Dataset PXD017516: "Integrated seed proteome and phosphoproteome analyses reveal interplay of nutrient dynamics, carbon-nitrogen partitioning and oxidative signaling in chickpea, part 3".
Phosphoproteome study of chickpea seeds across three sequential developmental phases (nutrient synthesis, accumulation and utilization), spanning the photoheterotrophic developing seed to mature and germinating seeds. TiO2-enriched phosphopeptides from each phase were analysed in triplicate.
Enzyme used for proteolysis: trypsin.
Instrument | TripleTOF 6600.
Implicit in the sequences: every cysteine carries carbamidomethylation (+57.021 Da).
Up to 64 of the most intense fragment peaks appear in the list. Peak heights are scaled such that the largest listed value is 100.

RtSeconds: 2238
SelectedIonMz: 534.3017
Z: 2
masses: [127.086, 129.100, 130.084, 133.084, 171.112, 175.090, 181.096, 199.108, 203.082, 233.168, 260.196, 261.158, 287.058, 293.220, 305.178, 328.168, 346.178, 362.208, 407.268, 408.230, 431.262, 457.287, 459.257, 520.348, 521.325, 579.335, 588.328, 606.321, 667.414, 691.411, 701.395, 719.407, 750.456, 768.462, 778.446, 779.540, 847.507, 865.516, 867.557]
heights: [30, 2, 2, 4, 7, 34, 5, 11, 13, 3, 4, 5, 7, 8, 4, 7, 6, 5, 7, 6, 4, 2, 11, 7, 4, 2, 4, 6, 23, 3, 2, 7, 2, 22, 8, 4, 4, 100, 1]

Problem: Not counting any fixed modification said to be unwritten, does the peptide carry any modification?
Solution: The answer is no.

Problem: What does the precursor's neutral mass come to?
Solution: Neutral mass: 1066.589 Da; formula: (m/z − 1.00728) × 2.

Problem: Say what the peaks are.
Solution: 130.08 is y1-NH3, 171.11 is int(PT-CO), 175.09 is a2, 181.10 is int(PT-H2O), 199.11 is int(PT), 203.08 is b2, 260.20 is y2, 261.16 is int(FL), 346.18 is int(PTF), 362.21 is int(TFL), 407.27 is y3, 408.23 is int(FLF), 459.26 is int(PTFL), 520.35 is y4, 667.41 is y5, 719.41 is int(PTFLFL), 750.46 is y6-H2O, 768.46 is y6, 847.51 is y7-H2O, 865.52 is y7

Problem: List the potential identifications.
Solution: AMPTFLFLK (confident, 99%)

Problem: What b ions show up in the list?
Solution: b2.

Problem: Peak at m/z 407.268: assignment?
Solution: What appears at m/z 407.268 is y3, namely the last 3 residues (FLK), charge 1+.